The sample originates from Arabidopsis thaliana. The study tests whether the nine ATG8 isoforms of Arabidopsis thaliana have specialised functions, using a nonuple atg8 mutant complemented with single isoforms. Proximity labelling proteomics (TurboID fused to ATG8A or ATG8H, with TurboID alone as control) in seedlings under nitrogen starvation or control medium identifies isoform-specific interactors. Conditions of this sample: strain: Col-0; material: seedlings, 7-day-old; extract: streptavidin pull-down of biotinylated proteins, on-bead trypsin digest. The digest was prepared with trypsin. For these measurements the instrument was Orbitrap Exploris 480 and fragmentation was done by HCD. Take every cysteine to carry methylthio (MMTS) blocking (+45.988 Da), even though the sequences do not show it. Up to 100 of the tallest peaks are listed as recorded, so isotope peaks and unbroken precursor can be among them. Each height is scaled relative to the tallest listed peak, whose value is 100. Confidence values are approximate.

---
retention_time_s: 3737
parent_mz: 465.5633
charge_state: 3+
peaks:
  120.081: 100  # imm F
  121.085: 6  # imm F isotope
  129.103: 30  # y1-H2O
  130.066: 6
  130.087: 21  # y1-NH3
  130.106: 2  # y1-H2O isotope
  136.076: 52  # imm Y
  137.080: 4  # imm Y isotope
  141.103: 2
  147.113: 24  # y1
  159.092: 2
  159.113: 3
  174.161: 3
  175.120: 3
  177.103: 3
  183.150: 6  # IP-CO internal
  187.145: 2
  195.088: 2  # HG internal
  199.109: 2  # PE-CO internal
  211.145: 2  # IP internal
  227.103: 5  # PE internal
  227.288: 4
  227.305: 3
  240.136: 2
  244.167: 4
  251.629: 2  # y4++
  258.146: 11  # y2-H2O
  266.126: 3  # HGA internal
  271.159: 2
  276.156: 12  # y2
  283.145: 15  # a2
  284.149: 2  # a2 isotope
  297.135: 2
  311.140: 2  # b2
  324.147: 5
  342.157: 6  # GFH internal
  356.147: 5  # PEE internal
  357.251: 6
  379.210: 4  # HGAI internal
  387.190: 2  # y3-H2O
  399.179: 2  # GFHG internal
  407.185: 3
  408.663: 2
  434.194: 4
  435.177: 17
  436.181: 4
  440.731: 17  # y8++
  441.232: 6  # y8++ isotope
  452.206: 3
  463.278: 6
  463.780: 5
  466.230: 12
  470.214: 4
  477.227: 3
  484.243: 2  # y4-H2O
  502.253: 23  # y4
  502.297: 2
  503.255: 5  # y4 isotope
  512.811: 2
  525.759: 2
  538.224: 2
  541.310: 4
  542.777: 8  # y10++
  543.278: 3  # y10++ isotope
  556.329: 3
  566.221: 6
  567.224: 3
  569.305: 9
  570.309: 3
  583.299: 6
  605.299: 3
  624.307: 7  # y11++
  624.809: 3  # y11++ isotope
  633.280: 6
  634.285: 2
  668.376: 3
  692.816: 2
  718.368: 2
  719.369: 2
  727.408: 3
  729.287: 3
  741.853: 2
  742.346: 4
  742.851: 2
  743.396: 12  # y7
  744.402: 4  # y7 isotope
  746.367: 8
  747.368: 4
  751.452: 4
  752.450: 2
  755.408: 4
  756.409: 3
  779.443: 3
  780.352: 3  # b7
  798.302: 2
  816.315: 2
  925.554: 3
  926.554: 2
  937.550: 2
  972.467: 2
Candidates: {"FYGFHGAIPEEK": 0.99}
Elemental formula: C67H91N15O18
Error: +1.0 ppm
Bonds covered: 8 of 11
Precursor neutral mass: 1393.668 Da